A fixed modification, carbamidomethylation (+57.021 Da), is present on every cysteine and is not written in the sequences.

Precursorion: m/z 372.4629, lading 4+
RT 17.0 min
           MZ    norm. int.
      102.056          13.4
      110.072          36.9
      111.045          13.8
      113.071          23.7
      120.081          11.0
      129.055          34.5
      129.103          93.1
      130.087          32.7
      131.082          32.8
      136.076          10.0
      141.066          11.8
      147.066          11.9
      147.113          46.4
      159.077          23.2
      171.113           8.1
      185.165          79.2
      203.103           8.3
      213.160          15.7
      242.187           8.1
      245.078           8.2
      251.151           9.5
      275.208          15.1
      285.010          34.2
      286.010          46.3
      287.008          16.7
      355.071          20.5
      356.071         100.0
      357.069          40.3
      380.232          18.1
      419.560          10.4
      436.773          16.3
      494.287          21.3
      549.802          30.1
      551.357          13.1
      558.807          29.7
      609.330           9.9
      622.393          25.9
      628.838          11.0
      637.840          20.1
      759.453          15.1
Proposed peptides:
* VLGTEDLHAYLKK (prob. 0.99)
Mods: none | Error: +2.3 ppm | Bonds covered: 10 of 12 | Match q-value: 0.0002 | Observed mass: 1485.822 Da | Stretches of unproven order: V1-L2, Y10-L11
Labelled peaks: 102.056 Imm-E, 110.072 Imm-H, 129.103 y1-H2O, 130.087 y1-NH3, 131.082 GT-CO internal, 136.076 Imm-Y, 141.066 GT-H2O internal, 147.113 y1, 159.077 GT internal, 171.113 LG internal, 185.165 a2, 213.160 b2, 242.187 a3, 245.078 ED internal, 251.151 LH internal, 275.208 y2, 380.232 y6^2, 436.773 y7^2, 494.287 y8^2, 549.802 y9-H2O^2, 551.357 y4, 558.807 y9^2, 609.330 y10^2, 622.393 y5, 628.838 y11-H2O^2, 637.840 y11^2, 759.453 y6

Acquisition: Species sampled: Plasmodium falciparum 3D7. Saponin-released gametocytes lysed in Triton buffer; histones acid-extracted (0.25 M HCl), TCA-precipitated, separated by SDS-PAGE, three gel slices digested with trypsin, chymotrypsin or elastase; NanoAcquity nanoLC coupled to Q Exactive Plus Orbitrap MS/MS. Experimental condition: strain: 3D7; material: gametocytes; extract: acid-extracted histones, in-gel digest. The digesting enzyme was trypsin. The mass spectrometer used for acquisition was Q Exactive Plus.